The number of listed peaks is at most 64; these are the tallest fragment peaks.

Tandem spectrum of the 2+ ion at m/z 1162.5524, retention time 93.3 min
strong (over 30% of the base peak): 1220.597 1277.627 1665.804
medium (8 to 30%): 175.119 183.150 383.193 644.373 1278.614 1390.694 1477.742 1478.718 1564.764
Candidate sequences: {"GPIDEFTSSLGGFEQDQLEVR": "90%"}
Modifications: none
Chemical formula: C101H154N26O37
Calculated monoisotopic mass: 2323.0968 Da
Mass error: -2.8 ppm
Intensity explained: 84%
Cleavages seen: 9 of 20
From protein: Uncharacterized protein (LOC101258553, A0A3Q7G7G0)
Position in protein: 51-71
Organism: Solanum lycopersicum
Stretches of unproven order: G1-D4, E5-F6, G12-D16, Q17-V20
Ion assignments: 175.119 y_1 | 644.373 y_5 | 1220.597 y_10 | 1277.627 y_11 | 1390.694 y_12 | 1477.742 y_13 | 1564.764 y_14 | 1665.804 y_15 | 383.193 b_4

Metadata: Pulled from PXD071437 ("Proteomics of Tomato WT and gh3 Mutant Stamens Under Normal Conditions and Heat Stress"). Species of origin: Solanum lycopersicum. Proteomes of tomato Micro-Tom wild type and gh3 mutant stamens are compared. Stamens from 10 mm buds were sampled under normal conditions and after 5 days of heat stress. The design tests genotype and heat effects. The sample: strain: Micro-Tom; material: stamens from 10 mm floral buds. Digestion enzyme: trypsin. The instrument used was Q Exactive.